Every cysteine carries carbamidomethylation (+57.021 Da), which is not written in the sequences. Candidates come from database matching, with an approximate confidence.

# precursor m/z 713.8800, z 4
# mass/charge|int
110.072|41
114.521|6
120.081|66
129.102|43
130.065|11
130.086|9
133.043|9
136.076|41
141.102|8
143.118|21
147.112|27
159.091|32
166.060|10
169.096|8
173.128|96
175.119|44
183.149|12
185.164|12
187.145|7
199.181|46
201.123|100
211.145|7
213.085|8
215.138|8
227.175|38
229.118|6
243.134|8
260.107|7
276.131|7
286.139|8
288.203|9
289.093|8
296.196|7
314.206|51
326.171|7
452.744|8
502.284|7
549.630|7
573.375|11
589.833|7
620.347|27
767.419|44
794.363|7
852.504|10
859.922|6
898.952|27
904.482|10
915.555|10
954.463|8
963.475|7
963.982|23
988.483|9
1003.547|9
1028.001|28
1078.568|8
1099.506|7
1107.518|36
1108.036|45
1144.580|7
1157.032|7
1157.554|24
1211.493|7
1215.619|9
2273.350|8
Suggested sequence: SLLLLVCQEPERAQPDVHFFQGLR (high, 99%)
PTMs: only the fixed ones
Calculated mass: 2851.4803 Da
Precursor error: +3.7 ppm
Intensity explained: 57%
From protein: Epidermal growth factor receptor kinase substrate 8-like protein 1 (EPS8L1, Q8TE68)
Residues: 118-141
Protein's organism: Homo sapiens
Order not shown by the fragments: S1-L2, L4-V6, C7-Q8, P10-Q14, P15-D16, F20-G22
Fragment matches:
b2	201.123
a2	173.128
imm F	120.081
b3	314.206
internal LL-CO	199.181
y1	175.119
y6	767.419
imm H	110.072
internal LL	227.175
y18^2+	1107.518
y5	620.347
y15^2+	898.952
y7	904.482
imm C(cam)	133.043
y8	1003.547
y10	1215.619
y2	288.203
y16-H2O^2+	954.463
y7^2+	452.744
internal PD	213.085
y16^2+	963.475
b3-H2O	296.196
internal VC	260.107
y8^2+	502.284

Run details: Sample: Homo sapiens. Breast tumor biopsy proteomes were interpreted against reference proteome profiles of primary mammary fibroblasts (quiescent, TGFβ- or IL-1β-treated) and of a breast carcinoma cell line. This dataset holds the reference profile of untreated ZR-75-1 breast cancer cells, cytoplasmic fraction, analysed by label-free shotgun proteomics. Cultured ZR-75-1 cells fractionated into cytoplasmic fraction, proteins digested with trypsin, label-free LC-MS/MS on a Q Exactive; duplicate injections per sample. Protein cleavage by trypsin. How were the ions fragmented? By HCD.